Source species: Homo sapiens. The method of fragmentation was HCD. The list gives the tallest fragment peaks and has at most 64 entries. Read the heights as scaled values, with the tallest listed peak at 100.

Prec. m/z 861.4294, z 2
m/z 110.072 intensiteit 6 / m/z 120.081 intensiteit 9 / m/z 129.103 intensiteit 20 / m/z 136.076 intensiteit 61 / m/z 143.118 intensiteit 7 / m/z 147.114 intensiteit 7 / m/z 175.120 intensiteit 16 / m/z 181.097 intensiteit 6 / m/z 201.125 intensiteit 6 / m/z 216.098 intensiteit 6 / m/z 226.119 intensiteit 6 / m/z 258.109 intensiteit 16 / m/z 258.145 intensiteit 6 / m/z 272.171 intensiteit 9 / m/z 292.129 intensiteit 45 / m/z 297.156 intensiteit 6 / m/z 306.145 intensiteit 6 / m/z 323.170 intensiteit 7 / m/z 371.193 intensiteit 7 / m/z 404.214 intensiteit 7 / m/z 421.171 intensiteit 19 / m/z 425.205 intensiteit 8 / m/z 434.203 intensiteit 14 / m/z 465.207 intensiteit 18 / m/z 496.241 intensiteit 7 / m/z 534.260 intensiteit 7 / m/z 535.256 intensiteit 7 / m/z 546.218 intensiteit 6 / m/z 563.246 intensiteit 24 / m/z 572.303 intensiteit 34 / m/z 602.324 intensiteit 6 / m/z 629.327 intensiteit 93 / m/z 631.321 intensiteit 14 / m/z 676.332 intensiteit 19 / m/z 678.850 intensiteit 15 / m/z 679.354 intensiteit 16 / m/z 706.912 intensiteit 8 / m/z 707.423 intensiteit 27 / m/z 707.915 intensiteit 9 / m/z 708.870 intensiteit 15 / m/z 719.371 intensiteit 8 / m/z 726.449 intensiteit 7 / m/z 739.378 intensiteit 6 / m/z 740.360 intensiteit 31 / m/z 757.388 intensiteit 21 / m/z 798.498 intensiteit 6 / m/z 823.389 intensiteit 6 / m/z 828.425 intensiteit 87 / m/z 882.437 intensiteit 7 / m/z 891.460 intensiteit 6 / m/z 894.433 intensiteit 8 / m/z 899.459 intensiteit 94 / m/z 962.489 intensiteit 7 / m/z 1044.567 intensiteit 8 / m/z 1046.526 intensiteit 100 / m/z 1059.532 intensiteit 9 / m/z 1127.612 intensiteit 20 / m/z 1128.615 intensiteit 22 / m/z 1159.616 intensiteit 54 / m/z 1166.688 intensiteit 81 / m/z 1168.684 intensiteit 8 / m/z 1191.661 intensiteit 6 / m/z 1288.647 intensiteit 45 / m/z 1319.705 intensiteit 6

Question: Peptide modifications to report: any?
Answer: No.

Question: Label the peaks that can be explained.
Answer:
ion	m/z
y_11	1046.53
y_10	899.46
y_7	629.33
y_9	828.43
immonium Y	136.08
y_12	1159.62
y_13	1288.65
internal-YQ	292.13
y_6	572.30
y_8-NH3	740.36
b_5	563.25
y_8	757.39
y_1-H2O	129.10
b_6	676.33
internal-YQE	421.17
internal-QE	258.11
y_14²⁺	708.87
b_4	434.20
immonium F	120.08
b_8	894.43
internal-QEL	371.19
y_1	147.11
y_10-NH3	882.44
y_4	404.21
b_7	823.39
internal-GPA	226.12
y_8-H2O	739.38
b_3	306.15
internal-PAGA	297.16
y_2-H2O	258.15
b_5-NH3	546.22

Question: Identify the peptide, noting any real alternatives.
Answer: AAYQELFAAQGPAGAEK
ID confidence: high

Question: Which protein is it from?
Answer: Vacuolar protein sorting-associated protein 51 homolog (VPS51, Q9UID3), residues 320 to 336.

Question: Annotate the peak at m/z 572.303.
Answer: Identity of m/z 572.303: y_6 - the last 6 residues (PAGAEK), charge 1+.

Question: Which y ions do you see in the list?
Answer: y1, y4, y6, y7, y8, y9, y10, y11, y12, y13 and y14.